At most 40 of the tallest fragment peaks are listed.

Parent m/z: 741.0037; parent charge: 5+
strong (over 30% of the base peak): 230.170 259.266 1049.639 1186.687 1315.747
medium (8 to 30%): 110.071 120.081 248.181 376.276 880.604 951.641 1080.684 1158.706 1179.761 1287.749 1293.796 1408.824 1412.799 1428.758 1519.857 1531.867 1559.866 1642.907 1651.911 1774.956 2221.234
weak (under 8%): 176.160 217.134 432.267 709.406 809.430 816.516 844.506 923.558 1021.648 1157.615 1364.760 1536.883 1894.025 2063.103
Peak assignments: {"376.276": "y1 +K[TMT6plex]", "880.604": "y3 +FK[TMT6plex]", "951.641": "y4 +A", "1080.684": "y5 +E", "1179.761": "y6 +V", "1293.796": "y7 +N", "1408.824": "y8 +N[Deamidated]", "1536.883": "y9 +Q", "1651.911": "y10 +D", "432.267": "b2 +[TMT6plex]-TT", "1049.639": "b5 +PYK[TMT6plex]", "1315.747": "b7 +HE", "1412.799": "b8 +P", "1559.866": "b9 +F", "1774.956": "b11 +TN", "1519.857": "y9-17", "1642.907": "b10-18", "1021.648": "a5", "1287.749": "a7", "1531.867": "a9", "110.071": "imm. H", "120.081": "imm. F", "230.170": "cleaved tag"}
Best hit: [TMT6plex]-TTPYK[TMT6plex]HEPFTNFQDQN[Deamidated]NVEAFK[TMT6plex]K[TMT6plex]
Probability: 85%
Competing matches: [TMT6plex]-TTPYK[TMT6plex]HEPFTNFQDQNN[Deamidated]VEAFK[TMT6plex]K[TMT6plex] (confidence 10%)
Elemental formula: C158[13C]16H262N36[15N]4O48 | Calculated monoisotopic mass: 3699.9708 Da | Precursor mass error: +3.0 ppm | Share of listed intensity explained: 59% | Cleavages seen: 15 of 22 | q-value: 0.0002 | Protein's organism: Bacillus subtilis | Measured neutral mass: 3699.982 Da

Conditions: This one is from Bacillus subtilis PY79. Conditions of this sample: strain: PY79; material: mature spores; extract: high pH reversed-phase peptide fraction; fraction: 5. The peptides result from digestion with trypsin. Analysis was carried out on Orbitrap Fusion.